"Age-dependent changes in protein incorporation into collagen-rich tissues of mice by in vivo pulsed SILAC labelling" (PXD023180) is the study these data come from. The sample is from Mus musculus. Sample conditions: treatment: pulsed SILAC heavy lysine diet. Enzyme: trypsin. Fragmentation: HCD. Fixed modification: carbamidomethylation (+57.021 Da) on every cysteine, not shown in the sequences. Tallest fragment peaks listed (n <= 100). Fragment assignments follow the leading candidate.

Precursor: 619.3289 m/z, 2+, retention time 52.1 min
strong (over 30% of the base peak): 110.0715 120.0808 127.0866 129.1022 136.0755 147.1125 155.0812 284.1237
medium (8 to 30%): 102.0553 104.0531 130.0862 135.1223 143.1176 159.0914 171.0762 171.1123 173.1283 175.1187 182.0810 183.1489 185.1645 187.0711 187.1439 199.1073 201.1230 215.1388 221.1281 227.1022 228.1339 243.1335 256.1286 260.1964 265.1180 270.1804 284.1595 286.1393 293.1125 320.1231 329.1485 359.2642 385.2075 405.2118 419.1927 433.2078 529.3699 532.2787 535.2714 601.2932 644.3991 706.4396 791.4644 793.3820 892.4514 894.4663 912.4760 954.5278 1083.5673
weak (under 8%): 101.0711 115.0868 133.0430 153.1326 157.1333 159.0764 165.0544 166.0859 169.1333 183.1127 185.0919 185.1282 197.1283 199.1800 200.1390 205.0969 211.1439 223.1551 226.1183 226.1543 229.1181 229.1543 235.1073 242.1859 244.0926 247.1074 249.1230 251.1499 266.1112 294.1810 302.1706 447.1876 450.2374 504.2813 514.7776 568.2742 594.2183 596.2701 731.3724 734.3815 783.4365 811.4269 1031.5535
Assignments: 147.11 y1; 260.20 y2; 359.26 y3; 529.37 y5; 644.40 y6; 791.46 y7; 954.53 y8; 1083.57 y9; 155.08 b2; 284.12 b3; 447.19 b4; 129.10 y1-18; 130.09 y1-17; 242.19 y2-18; 266.11 b3-18; 127.09 a2; 256.13 a3; 419.19 a4; 143.12 internal GL-28; 171.11 internal GL; 199.11 internal PE-28; 227.10 internal PE; 265.12 internal EY-28; 270.18 internal GLV; 286.14 internal DGL; 293.11 internal EY; 320.12 internal FDG; 385.21 internal DGLV; 433.21 internal FDGL; 102.06 imm E; 120.08 imm F; 136.08 imm Y
Putative IDs: {"GPEYFDGLVIK": 0.99}
Modified residues: none; Chemical formula: C59H88N12O17; Mass error: +3.4 ppm; Intensity explained: 58%; Bonds covered: 8 of 10; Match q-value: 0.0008; Species: Mus musculus; Cleavage: one end was not made by the enzyme; Stretches of unproven order: G1-P2, G7-L8